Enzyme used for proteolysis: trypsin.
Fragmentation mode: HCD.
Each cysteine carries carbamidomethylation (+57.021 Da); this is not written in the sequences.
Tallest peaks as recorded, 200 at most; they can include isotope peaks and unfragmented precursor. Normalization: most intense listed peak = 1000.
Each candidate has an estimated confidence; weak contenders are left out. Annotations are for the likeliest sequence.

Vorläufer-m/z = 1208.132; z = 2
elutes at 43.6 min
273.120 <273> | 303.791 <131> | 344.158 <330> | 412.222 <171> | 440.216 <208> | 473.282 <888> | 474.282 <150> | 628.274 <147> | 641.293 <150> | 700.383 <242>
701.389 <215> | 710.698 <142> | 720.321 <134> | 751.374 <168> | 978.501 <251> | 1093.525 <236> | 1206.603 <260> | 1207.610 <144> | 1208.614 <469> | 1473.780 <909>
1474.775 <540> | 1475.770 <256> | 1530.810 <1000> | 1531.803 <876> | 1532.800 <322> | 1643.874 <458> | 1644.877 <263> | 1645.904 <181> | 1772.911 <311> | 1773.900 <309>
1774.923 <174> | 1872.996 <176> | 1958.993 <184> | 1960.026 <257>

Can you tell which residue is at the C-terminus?
The residue is arginine (R).

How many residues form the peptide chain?
Number of residues: 23.

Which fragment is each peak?
mz,ion
1530.810,y14
1473.780,y13
473.282,y4
1531.803,y14 isotope
1474.775,y13 isotope
1643.874,y15
344.158,b4
1532.800,y14 2nd isotope
1772.911,y16
1773.900,y16 isotope
273.120,b3
1644.877,y15 isotope
1475.770,y13 2nd isotope
978.501,y8
1093.525,y9
440.216,b5-NH3
1958.993,y18
751.374,y6
474.282,y4 isotope

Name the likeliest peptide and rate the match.
1) TGNALSVELGPGILDNIYDGIQR (confidence 99%)

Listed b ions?
b3 and b4.